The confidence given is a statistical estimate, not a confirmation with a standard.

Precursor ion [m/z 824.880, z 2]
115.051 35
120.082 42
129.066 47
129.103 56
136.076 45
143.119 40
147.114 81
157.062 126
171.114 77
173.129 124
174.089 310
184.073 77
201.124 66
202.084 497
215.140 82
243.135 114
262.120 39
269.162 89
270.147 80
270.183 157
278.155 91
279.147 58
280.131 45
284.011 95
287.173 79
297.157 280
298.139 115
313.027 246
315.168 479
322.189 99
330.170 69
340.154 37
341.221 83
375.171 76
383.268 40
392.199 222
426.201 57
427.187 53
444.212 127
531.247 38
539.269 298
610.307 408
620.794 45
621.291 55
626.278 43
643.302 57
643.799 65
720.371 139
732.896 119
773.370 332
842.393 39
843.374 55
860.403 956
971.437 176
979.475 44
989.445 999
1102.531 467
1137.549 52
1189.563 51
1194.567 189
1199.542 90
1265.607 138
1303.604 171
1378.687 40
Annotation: y1 147.114 | y2 278.155 | y3 392.199 | y4 539.269 | y5 610.307 | y6 773.370 | y7 860.403 | y8 989.445 | y9 1102.531 | y10 1189.563 | y11 1303.604 | y1-18 129.103 | y3-17 375.171 | y7-18 842.393 | y7-17 843.374 | y8-18 971.437 | y11-17^2 643.799 | b2-18 157.062 | b6-17 643.302 | internal-SL-28 173.129 | internal-NS-28 174.089 | internal-NS-18 184.073 | internal-SL 201.124 | internal-NS 202.084 | internal-LE-28 215.140 | internal-LE 243.135 | internal-FN 262.120 | internal-NSL-18 297.157 | internal-NSL 315.168 | internal-SLE 330.170 | internal-NSLE 444.212 | F immonium 120.082 | Y immonium 136.076
Sequences that fit: {"SSK(carb)NSLESYAFNMK": "60%", "(carb)-SSKNSLESYAFNMK": "30%"}

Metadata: Material from Homo sapiens was analysed. The fragmentation method was HCD.